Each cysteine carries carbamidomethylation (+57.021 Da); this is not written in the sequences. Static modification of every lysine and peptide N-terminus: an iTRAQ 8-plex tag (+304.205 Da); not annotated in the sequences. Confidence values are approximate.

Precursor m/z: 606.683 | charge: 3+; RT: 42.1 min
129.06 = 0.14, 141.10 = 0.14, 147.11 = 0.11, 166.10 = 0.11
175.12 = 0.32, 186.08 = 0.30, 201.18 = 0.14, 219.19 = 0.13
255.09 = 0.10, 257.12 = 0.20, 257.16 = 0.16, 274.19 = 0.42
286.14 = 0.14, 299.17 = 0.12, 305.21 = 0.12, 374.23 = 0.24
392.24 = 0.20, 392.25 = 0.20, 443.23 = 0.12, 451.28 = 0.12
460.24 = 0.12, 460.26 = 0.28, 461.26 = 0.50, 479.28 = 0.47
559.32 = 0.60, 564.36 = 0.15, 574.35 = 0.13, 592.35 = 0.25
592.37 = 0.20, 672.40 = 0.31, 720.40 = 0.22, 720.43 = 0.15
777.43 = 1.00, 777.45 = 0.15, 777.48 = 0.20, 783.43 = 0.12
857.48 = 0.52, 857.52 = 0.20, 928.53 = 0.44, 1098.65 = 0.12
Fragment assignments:
ion	m/z
y5	559.32
y8	857.48
b2-H2O	461.26
b2	479.28
y9	928.53
y2	274.19
y1	175.12
y6	672.40
y4	460.26
b1	392.25
b3	592.37
y2-NH3	257.16
a3	564.36
b4	720.43
b5	777.45
b3-H2O	574.35
y4-NH3	443.23
y7-NH3	783.43
y11	1098.65
a2	451.28
Assignment: SSLQGLAGQIVGEVR
How sure: 0.99
Molecular formula: C71[13C]7H136N23[15N]O25
Monoisotopic mass: 1817.0314 Da
Intensity explained: 57%
Bonds covered: 12 of 14
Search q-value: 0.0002
From protein: Regulator of microtubule dynamics protein 3 (RMDN3, A0ABI7XJ25)
Position in protein: 113-127
Protein's organism: Felis catus
Measured neutral mass: 1817.027 Da
Stretches of unproven order: G8-Q9, G12-E13

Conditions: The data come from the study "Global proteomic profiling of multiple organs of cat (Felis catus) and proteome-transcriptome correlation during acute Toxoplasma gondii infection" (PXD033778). The analysed material came from Felis catus. Sample conditions: time: 7 days post-infection. Digestion enzyme: trypsin. The spectra were recorded on TripleTOF 5600.